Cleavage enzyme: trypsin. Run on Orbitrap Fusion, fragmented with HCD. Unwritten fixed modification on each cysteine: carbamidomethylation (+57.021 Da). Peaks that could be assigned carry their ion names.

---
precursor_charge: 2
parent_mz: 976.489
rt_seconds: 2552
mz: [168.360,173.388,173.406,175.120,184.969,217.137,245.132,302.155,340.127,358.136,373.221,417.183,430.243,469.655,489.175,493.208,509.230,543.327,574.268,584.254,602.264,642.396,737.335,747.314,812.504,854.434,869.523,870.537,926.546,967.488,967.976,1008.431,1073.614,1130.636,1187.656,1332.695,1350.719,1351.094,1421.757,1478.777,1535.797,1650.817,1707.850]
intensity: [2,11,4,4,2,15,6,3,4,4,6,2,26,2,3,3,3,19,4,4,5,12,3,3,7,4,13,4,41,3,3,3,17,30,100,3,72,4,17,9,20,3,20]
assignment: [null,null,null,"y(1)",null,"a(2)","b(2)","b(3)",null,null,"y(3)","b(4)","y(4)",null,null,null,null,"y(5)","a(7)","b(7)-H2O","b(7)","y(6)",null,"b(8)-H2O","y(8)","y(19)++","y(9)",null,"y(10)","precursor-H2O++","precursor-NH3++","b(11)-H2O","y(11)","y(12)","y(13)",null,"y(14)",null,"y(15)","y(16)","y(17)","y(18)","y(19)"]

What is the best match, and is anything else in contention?
MIGDGGAYGGFGGGLVLGPTR - very strong